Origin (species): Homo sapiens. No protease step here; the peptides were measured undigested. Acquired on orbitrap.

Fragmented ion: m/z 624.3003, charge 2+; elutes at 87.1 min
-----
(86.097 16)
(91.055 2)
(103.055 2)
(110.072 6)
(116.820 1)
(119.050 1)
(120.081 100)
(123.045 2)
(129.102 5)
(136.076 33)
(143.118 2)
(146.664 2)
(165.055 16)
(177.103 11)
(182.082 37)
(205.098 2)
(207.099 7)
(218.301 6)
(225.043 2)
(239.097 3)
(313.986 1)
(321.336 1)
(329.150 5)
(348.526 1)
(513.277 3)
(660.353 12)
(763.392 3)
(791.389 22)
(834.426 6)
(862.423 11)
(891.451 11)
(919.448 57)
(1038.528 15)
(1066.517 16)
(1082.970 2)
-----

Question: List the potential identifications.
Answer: RLNEFMAGFY
P(correct): 99%
Lower-ranked matches: none

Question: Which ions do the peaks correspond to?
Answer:
86.097: immonium L/I
120.081: immonium F
136.076: immonium Y
177.103: internal GF-CO
182.082: y1
205.098: internal GF
329.150: y2
513.277: b4
660.353: b5
763.392: a6
791.389: b6
834.426: a7
862.423: b7
891.451: a8
919.448: b8
1038.528: a9
1066.517: b9